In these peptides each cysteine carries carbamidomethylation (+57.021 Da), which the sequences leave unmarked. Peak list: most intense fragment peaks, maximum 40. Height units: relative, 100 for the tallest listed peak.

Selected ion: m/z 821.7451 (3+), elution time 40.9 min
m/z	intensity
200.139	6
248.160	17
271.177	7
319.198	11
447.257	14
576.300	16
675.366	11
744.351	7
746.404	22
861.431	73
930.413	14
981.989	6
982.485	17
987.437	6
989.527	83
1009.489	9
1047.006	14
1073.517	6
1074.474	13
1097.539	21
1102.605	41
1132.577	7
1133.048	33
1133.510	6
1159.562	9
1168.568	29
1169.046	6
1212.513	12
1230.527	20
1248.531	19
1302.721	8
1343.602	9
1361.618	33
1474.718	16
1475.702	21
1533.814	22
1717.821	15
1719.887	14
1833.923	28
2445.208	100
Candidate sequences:
* KAATEENGEGSSSLIKDAVEQATK | very strong, 99%
Calculated mass: 2462.2136 Da | Mass error: -0.1 ppm | Matched intensity: 64% | Cleavages seen: 19 of 23 | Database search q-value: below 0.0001 | Protein match: Tetratricopeptide SHNi-TPR domain-containing protein (SMACR_07816, A0A8S8ZRA2) | Location: 115-138 | Order not shown by the fragments: K1-A2, T4-E5, G8-E9, T23-K24
Annotated peaks: b2 200.139 | y2 248.160 | b3 271.177 | y3 319.198 | y4 447.257 | y5 576.300 | y6 675.366 | b7 744.351 | y7 746.404 | y8 861.431 | b9 930.413 | y19^2 981.989 | b10 987.437 | y9 989.527 | b11 1074.474 | y10 1102.605 | y23-NH3^2 1159.562 | b13-H2O 1230.527 | b13 1248.531 | y12 1302.721 | b14-H2O 1343.602 | b14 1361.618 | y15 1533.814 | b17 1717.821 | y17 1719.887 | y18 1833.923

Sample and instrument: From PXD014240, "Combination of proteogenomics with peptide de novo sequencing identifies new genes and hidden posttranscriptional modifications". Biological source: Sordaria macrospora. Recorded for this sample: strain: R19027 (wild type); genotype: wild type; genome: PRJNA391581; material: mycelium; time: 7 days; medium: BMM liquid medium; method: trypsin digestion, pH 8. The digesting enzyme was trypsin.